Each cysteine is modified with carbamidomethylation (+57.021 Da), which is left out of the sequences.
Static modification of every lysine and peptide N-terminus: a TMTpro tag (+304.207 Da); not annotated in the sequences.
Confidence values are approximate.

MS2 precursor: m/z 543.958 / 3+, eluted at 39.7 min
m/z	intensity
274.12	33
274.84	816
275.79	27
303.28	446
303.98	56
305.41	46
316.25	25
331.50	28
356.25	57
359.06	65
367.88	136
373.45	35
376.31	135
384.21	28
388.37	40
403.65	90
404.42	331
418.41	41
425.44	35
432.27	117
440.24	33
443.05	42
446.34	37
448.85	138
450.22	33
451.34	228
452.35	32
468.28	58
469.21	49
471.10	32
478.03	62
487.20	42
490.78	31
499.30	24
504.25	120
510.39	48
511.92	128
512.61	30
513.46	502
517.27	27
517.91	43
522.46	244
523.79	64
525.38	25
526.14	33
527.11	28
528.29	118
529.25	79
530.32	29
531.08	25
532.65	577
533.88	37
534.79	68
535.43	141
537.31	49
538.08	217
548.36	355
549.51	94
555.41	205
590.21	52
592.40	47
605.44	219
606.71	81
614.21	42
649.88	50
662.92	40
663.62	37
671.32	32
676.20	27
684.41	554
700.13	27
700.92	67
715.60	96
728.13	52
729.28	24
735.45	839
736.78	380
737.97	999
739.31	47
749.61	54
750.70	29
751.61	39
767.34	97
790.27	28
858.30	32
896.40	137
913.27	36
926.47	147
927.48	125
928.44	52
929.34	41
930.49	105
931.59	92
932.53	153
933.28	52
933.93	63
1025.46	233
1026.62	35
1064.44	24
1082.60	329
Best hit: SYPDEEGPK (secure)
Mods: only the fixed ones
Formula: C60[13C]14H114N12[15N]4O24
Monoisotopic mass: 1628.8543 Da
Explained intensity: 34%
Cleavages seen: 6 of 8
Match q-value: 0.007
Protein's organism: Homo sapiens
Interpreted peaks: 274.84 = y_2++, 303.28 = y_3++, 367.88 = y_4++, 432.27 = y_5++, 448.85 = b_5++, 451.34 = y_1, 452.35 = y_1 isotope, 504.25 = b_6-H2O++, 513.46 = b_6++, 548.36 = y_2, 549.51 = y_2 isotope, 555.41 = b_2, 605.44 = y_3, 767.34 = b_4, 896.40 = b_5, 1025.46 = b_6, 1026.62 = b_6 isotope, 1082.60 = b_7

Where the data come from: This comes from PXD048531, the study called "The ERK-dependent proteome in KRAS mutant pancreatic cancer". Species of origin: Homo sapiens. The sample: material: cultured cells; health: pancreatic ductal adenocarcinoma (KRAS mutant); extract: total peptides (global proteome); multiplexed conditions: SCH772984 1 uM vs vehicle (DMSO), 1 h and 24 h; fraction: 8. Protein cleavage by trypsin. The instrument was Orbitrap Fusion Lumos, and the fragmentation method was CID. Fragments were measured at unit resolution, so match them within 0.5 m/z.